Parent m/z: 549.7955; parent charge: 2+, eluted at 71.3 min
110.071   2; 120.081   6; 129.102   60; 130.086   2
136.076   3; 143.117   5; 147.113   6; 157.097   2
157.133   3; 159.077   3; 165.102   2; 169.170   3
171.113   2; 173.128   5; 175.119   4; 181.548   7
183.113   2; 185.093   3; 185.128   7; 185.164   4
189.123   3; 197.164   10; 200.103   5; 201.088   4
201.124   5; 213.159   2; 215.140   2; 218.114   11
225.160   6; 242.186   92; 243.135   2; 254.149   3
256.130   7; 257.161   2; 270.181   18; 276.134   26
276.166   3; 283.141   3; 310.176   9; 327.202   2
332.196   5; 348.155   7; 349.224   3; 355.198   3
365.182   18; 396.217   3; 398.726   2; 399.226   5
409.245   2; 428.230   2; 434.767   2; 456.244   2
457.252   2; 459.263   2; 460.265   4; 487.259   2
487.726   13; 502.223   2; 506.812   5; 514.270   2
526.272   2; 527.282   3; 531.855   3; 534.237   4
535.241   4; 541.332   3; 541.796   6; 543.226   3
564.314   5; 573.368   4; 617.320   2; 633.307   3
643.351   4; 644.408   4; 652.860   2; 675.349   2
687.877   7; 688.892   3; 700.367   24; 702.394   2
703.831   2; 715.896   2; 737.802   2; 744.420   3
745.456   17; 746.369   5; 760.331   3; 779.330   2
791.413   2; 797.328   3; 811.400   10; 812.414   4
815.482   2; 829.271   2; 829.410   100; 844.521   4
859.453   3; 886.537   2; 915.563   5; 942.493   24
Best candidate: [Carbamidomethyl]-VIEGSFVYK
Certainty: highly likely
Runners-up: -
Molecular formula: C52H79N11O15; Theoretical neutral mass: 1097.5757 Da; Matched intensity: 52%; Cleavages seen: 7 of 8; Protein: Rab GDP dissociation inhibitor beta (Gdi2, Q61598); Position in protein: 104-112; Neutral mass: 1097.576 Da
Fragment assignments:
147.11 y1 +K
310.18 y2 +Y
409.25 y3 +V
643.35 y5 +SF
700.37 y6 +G
829.41 y7 +E
942.49 y8 +I
157.10 b1 +[Carbamidomethyl]-V
270.18 b2 +I
399.23 b3 +E
456.24 b4 +G
130.09 y1-NH3
811.40 y7-H2O
129.10 a1
242.19 a2
215.14 int. IE-CO
243.14 int. IE
120.08 F immonium
136.08 Y immonium

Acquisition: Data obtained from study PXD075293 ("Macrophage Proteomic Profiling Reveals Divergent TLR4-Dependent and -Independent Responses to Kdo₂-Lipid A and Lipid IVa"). The sample comes from Mus musculus. Immortalized mouse bone-marrow-derived macrophages were stimulated with hexa-acylated Kdo2-lipid A or tetra-acylated lipid IVa extracellularly, by transfection, or by Pam3CSK4 priming followed by transfection (non-canonical inflammasome stimulation), and profiled by label-free proteomics. These runs are a pilot comparing acyloxyacyl hydrolase (AOAH) knockout and wild-type macrophages under double stimulation with Kdo2-lipid A. Sample details: strain: immortalized bone-marrow-derived macrophages (iBMDM); material: cells; genotype: wild type; treatment: Pam3CSK4 priming then transfected Kdo2-lipid A (double stimulation); time: 6 h priming then 24 h transfection. Cleaved with trypsin. Note that the data were acquired on LTQ Orbitrap Elite with HCD fragmentation.